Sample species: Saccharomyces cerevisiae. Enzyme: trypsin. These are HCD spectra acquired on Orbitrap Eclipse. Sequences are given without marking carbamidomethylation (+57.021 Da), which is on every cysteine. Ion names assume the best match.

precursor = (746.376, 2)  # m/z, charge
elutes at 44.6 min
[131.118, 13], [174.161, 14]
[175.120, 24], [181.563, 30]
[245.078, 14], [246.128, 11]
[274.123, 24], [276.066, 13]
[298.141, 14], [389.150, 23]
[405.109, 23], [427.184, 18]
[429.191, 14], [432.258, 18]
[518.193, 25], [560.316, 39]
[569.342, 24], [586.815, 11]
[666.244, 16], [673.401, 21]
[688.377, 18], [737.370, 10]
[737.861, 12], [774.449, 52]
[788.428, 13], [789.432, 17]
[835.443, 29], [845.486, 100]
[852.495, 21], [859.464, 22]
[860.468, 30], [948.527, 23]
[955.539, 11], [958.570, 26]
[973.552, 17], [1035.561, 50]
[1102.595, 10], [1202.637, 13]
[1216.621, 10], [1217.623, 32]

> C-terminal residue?
That is arginine (R).

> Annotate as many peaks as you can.
y8+ 1035.56 | y6+ 835.44 | y1+ 175.12 | y7+ 948.53 | y5+ 688.38 | parent-NH3++ 737.86 | y9++ 586.82 | parent-H2O++ 737.37

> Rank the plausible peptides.
GDFHSIFTNK[Acetyl]QR 99%

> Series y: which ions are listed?
y1, y5, y6, y7, y8 and y9.